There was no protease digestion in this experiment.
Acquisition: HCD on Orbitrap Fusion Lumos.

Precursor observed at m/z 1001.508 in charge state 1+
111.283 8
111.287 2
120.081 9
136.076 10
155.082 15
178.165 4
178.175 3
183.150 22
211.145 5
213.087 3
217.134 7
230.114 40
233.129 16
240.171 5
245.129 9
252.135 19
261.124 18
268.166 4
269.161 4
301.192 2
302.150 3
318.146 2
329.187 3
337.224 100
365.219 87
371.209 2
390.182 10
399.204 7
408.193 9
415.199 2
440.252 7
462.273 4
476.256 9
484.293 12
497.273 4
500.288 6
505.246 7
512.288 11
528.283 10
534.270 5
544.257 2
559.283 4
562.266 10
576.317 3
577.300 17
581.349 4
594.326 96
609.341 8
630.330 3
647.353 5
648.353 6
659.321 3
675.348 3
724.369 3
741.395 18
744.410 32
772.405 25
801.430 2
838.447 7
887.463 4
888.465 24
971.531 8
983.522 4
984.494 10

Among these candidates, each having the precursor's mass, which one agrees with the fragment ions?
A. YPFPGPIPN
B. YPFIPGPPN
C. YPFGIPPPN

A - YPFPGPIPN.

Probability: 0.99
Assignments: 594.326 [y6] | 365.219 [internal PGPI] | 230.114 [y2] | 744.410 [a7] | 772.405 [b7] | 252.135 [internal PGP] | 261.124 [b2] | 741.395 [y7] | 577.300 [y6-NH3] | 233.129 [a2] | 984.494 [precursor-NH3] | 562.266 [b5] | 136.076 [imm Y] | 408.193 [b3] | 120.081 [imm F] | 609.341 [internal PFPGPI] | 399.204 [internal PFPG] | 505.246 [b4] | 440.252 [y4] | 838.447 [y8] | 534.270 [a5] | 462.273 [internal PGPIP] | 268.166 [internal GPI] | 497.273 [y5] | 659.321 [b6] | 302.150 [internal FPG] | 724.369 [y7-NH3] | 544.257 [b5-H2O]